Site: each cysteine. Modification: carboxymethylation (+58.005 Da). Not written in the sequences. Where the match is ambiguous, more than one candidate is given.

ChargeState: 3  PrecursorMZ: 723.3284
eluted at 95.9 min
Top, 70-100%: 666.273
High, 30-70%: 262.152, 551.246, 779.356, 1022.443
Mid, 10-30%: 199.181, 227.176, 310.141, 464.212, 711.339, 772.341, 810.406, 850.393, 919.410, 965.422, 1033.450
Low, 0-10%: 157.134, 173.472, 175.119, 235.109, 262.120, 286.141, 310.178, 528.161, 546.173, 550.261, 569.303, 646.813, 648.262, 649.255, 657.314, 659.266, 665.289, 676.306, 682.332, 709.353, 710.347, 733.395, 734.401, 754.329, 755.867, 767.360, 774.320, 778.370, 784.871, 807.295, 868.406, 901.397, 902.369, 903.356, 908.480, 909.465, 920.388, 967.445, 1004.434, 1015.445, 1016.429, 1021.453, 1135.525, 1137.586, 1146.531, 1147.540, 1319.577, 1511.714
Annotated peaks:
m/z 175.119: y1
m/z 262.152: y2
m/z 464.212: y4
m/z 551.246: y5
m/z 666.273: y6
m/z 779.356: y7
m/z 850.393: y8
m/z 965.422: y9
m/z 1022.443: y10
m/z 1135.525: y11
m/z 227.176: b2
m/z 657.314: b6
m/z 772.341: b7
m/z 919.410: b8
m/z 1033.450: b9
m/z 1146.531: b10
m/z 648.262: y6-H2O
m/z 1004.434: y10-H2O
m/z 754.329: b7-H2O
m/z 901.397: b8-H2O
m/z 1015.445: b9-H2O
m/z 1016.429: b9-NH3
m/z 199.181: a2
m/z 262.120: FN internal
m/z 286.141: LGD internal
m/z 1147.540: b10 iso1
Top hit: LLEDGEDFNLGDALDSSN[+0.9840]SR 0.99
Formula: C89H138N24O39 | Precursor error: +3.7 ppm | Source protein: Keratin 18 (KRT18, A0A5G2RBD3) | Position in protein: 382-401 | Organism: Sus scrofa | Precursor neutral mass: 2166.963 Da | Stretches of unproven order: E3-E6, S17-N18

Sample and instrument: Source species: Sus scrofa. Sample conditions: material: vocal fold; treatment: decellularized. Cleaved with trypsin. Acquisition was done on Orbitrap Fusion.